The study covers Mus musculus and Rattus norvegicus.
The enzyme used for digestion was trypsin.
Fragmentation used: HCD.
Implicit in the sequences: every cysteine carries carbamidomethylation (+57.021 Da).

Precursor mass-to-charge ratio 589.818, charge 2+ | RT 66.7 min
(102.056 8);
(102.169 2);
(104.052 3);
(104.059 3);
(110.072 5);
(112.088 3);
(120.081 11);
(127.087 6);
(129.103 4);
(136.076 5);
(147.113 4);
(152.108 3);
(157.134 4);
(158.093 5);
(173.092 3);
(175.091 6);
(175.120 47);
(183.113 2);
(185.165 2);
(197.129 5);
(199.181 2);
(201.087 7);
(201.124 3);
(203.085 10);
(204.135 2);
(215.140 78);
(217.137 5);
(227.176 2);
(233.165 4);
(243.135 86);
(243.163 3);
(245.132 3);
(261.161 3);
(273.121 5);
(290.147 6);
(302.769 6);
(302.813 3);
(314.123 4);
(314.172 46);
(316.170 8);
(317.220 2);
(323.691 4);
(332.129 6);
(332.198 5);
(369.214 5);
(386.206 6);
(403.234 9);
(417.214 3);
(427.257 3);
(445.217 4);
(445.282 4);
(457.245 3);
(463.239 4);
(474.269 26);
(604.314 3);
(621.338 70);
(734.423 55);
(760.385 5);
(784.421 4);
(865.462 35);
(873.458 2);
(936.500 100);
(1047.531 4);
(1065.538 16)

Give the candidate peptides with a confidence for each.
- LEAMLFALDR | very strong, 99%

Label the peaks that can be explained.
mz,ion
102.056,immonium E
104.052,immonium M
112.088,immonium R-NH3
120.081,immonium F
158.093,y1-NH3+
173.092,internal EA-CO
175.091,internal AM-CO
175.120,y1+
201.087,internal EA
203.085,internal AM
215.140,a2+
217.137,internal ML-CO
233.165,internal LF-CO
243.135,b2+
245.132,internal ML
261.161,internal LF
273.121,y2-NH3+
290.147,y2+
314.172,b3+
316.170,internal AML
332.129,internal EAM
332.198,internal LFA
386.206,y3-NH3+
403.234,y3+
445.217,b4+
445.282,internal LFAL
457.245,y4-NH3+
463.239,internal AMLF
474.269,y4+
604.314,y5-NH3+
621.338,y5+
734.423,y6+
865.462,y7+
936.500,y8+
1047.531,y9-H2O+
1065.538,y9+

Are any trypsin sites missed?
None present.